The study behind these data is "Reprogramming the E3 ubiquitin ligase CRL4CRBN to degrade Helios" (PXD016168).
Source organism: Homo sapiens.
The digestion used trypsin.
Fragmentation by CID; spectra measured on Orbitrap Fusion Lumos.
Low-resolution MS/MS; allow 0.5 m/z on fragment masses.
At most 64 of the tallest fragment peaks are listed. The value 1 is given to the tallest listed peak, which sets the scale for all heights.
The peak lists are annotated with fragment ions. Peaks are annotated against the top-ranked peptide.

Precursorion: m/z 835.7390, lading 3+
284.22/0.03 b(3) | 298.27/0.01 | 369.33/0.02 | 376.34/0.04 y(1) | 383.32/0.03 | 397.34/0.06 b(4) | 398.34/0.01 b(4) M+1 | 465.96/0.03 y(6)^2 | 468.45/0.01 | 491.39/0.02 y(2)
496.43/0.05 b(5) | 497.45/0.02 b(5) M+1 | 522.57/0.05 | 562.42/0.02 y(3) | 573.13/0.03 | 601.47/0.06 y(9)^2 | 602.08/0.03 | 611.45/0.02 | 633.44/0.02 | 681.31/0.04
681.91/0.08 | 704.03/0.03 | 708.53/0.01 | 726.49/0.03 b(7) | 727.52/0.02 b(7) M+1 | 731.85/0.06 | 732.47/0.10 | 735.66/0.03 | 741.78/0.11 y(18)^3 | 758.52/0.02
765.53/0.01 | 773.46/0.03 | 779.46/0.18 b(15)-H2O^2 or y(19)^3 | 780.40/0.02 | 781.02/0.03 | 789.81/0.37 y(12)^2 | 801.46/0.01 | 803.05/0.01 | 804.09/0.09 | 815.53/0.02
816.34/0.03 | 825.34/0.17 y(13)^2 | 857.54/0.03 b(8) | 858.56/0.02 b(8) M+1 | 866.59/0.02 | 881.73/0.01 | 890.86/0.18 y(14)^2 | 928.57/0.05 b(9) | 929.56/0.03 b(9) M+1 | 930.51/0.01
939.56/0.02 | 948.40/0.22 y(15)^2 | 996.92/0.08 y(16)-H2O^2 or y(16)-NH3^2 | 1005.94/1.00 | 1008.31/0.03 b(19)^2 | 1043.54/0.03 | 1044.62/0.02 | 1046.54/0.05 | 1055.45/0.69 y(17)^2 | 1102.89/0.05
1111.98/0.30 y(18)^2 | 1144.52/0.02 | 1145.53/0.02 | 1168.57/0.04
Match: VAILVDDMADTC[+57.0215]GTIC[+57.0215]HAADK[+229.1629] (99%)
Error: +1.6 ppm | Intensity explained: 57% | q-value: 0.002 | Observed mass: 2504.195 Da | Residues whose order the peaks leave open: V1-I3, D10-C12, G13-I15, C16-A18